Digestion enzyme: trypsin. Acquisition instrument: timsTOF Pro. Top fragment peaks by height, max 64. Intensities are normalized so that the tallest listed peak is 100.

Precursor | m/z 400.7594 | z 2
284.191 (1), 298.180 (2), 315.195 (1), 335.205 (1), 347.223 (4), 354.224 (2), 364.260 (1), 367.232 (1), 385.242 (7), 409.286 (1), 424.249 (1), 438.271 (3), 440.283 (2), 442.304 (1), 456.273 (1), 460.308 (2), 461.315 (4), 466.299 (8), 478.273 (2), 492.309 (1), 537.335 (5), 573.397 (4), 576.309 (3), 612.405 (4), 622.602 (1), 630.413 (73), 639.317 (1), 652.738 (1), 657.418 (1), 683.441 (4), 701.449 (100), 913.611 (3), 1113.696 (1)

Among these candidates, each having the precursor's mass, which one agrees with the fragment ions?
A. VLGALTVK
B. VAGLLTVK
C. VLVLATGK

B fits best.

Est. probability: 0.99
Fragment annotation: 347.223 -> y3 | 385.242 -> internal-GLLT | 460.308 -> y4 | 537.335 -> b6-H2O | 573.397 -> y5 | 612.405 -> y6-H2O | 630.413 -> y6 | 683.441 -> y7-H2O | 701.449 -> y7